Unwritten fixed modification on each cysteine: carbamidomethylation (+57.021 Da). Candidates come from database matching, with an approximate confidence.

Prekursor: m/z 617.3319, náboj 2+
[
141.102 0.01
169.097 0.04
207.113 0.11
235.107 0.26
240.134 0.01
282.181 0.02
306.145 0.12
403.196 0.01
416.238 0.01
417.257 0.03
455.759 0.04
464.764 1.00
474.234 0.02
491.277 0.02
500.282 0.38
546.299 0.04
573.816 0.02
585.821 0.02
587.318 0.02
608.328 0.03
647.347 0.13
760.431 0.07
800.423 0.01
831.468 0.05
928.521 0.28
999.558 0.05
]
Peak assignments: 141.10: internal AP-28, 169.10: internal AP, 207.11: a2, 235.11: b2, 240.13: internal APA, 282.18: internal PAL, 306.15: b3, 403.20: b4, 416.24: y8^2, 417.26: y4, 455.76: y9-18^2, 464.76: y9^2, 474.23: b5, 491.28: y10-18^2, 500.28: y10^2, 546.30: y5, 573.82: y11^2, 587.32: b6, 608.33: prec-18^2, 647.35: y6, 760.43: y7, 831.47: y8, 928.52: y9, 999.56: y10
Sequence: SFAPALTEGRGK [99%]
PTMs: none
Chemical formula: C54H88N16O17
Theoretical neutral mass: 1232.6513 Da
Neutral mass: 1232.649 Da
Residues the ladder does not order: G9-K12

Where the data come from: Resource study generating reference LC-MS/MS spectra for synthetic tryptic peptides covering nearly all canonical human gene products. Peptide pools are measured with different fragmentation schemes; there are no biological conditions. Experimental condition: run type: standard. Fragmentation method: HCD. Source: synthetic peptides.